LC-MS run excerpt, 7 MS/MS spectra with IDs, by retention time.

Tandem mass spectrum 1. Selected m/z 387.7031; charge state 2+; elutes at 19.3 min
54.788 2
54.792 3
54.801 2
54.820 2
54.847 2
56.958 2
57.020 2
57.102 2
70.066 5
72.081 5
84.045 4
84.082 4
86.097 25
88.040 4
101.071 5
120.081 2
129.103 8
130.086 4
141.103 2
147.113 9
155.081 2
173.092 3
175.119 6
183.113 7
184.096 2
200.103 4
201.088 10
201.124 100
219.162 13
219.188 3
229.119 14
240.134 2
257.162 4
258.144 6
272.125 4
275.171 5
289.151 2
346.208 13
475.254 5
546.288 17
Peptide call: DLAEAQK, firm, 99%
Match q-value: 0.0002
Annotation:
84.05: immonium E-18
84.08: immonium K-17
86.10: immonium L/I
88.04: a(1)
101.07: immonium Q
129.10: y(1)-18
130.09: y(1)-17
147.11: y(1)
173.09: int AE-28
200.10: int AQ
201.09: int AE
201.12: a(2)
229.12: b(2)
257.16: y(2)-18
258.14: y(2)-17
272.13: int AEA
275.17: y(2)
346.21: y(3)
475.25: y(4)
546.29: y(5)

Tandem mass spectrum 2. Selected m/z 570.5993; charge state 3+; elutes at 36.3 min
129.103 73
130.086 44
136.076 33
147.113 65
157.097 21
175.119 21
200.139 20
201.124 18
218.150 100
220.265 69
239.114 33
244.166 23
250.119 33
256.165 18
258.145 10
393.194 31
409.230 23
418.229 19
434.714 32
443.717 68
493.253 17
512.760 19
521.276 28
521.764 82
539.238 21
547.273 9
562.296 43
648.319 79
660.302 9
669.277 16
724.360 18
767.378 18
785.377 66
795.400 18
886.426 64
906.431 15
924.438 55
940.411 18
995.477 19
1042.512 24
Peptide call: NYILEHNEC[Carbamidomethyl]QPHR, good, 90%
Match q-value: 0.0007
Annotation:
136.08: immonium Y
175.12: y(1)
250.12: a(2)
409.23: y(3)
539.24: y(8)^2
660.30: y(10)^2
940.41: y(7)

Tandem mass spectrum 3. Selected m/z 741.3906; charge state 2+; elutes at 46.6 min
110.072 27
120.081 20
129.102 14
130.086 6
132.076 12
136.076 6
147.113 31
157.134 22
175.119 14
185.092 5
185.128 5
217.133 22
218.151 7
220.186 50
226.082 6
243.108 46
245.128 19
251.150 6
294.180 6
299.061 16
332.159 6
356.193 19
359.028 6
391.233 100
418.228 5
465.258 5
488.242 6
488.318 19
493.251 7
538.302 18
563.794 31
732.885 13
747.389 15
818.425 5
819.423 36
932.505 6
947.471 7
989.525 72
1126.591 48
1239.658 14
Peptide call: NQLHGISEDTVLR, firm, 99%
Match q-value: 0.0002
Annotation:
110.07: immonium H
175.12: y(1)
226.08: b(2)-17
243.11: b(2)
251.15: int LH
356.19: b(3)
465.26: a(4)
488.32: y(4)
493.25: b(4)
563.79: y(10)^2
819.42: y(7)
932.51: y(8)
989.53: y(9)
1126.59: y(10)
1239.66: y(11)

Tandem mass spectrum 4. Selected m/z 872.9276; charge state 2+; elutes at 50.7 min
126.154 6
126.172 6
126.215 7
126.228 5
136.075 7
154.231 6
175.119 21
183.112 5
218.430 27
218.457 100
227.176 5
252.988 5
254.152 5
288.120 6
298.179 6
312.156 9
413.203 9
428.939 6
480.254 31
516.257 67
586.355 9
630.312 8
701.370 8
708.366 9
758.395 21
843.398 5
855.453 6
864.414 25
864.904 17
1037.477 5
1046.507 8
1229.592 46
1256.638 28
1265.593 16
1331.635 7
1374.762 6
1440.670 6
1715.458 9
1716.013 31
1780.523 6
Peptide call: RPFDPTAHDLDASFR, good, 90%
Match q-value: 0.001
Annotation:
175.12: y(1)
480.25: y(4)
516.26: b(4)
708.37: y(6)
864.41: prec-17^2
1037.48: b(9)
1229.59: y(11)
1265.59: b(11)

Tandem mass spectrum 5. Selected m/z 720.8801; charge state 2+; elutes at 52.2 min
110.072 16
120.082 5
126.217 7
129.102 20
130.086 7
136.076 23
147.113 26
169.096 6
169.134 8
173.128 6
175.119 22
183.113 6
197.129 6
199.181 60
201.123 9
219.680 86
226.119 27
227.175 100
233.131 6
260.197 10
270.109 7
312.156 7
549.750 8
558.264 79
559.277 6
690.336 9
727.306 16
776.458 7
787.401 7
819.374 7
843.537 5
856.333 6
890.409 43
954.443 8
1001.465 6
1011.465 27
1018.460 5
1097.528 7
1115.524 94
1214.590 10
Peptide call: LLVPQAEGEDELK, firm, 99%
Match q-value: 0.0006
Annotation:
129.10: y(1)-18
130.09: y(1)-17
147.11: y(1)
169.13: int VP-28
197.13: int VP
199.18: a(2)
226.12: int PQ
227.18: b(2)
260.20: y(2)
549.75: y(10)-17^2
558.26: y(10)^2
690.34: y(6)
819.37: y(7)
890.41: y(8)
1018.46: y(9)
1115.52: y(10)
1214.59: y(11)

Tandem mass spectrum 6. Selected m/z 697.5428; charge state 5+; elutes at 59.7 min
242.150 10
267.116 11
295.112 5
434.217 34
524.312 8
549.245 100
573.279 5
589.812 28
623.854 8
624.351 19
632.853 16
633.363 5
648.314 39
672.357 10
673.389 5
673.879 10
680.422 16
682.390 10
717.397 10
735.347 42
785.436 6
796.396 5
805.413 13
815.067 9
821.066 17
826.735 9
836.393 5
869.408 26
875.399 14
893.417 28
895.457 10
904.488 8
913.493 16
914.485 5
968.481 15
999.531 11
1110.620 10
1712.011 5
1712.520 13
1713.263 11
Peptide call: QIVKPDVSFIHVSPPDNHGYC[Carbamidomethyl]SLGTSVDC[Carbamidomethyl]VR, good, 90%
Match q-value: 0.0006
Annotation:
242.15: b(2)
434.22: y(3)
549.25: y(4)
623.85: b(11)-18^2
632.85: b(11)^2
648.31: y(5)
673.39: b(12)-18^2
673.88: b(12)-17^2
682.39: b(12)^2
717.40: b(13)-17^2
735.35: y(6)
826.74: b(22)^3
836.39: y(7)
875.40: y(8)-18
893.42: y(8)
1110.62: b(10)-17

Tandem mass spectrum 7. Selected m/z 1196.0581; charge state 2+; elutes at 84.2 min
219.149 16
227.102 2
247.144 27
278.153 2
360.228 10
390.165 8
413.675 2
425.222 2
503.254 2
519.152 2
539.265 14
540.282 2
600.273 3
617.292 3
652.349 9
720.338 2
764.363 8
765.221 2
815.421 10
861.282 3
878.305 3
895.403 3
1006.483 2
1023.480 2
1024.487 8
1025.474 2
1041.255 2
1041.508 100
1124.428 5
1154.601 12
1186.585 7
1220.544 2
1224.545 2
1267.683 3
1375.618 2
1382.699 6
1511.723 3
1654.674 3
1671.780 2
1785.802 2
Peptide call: VFIMDNC[Carbamidomethyl]EDLIPEYLNFMK, firm, 99%
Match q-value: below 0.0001
Annotation:
219.15: a(2)
227.10: int PE
247.14: b(2)
278.15: y(2)
360.23: b(3)
390.17: int PEY
425.22: y(3)
503.25: int IPEY
519.15: int DNC[Carbamidomethyl]E
539.27: y(4)
617.29: int PEYLN
652.35: y(5)
720.34: b(6)
764.36: int PEYLNF
815.42: y(6)
1024.49: y(8)-17
1041.51: y(8)
1124.43: b(9)
1154.60: y(9)
1267.68: y(10)
1382.70: y(11)
1671.78: y(13)
1785.80: y(14)

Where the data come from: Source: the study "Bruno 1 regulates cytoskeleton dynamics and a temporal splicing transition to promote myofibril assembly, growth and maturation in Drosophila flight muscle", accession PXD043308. This one is from Drosophila melanogaster. Recorded for this sample: material: flight muscle. The protease here was trypsin. Tandem mass spectra were obtained on Q Exactive HF by means of HCD fragmentation.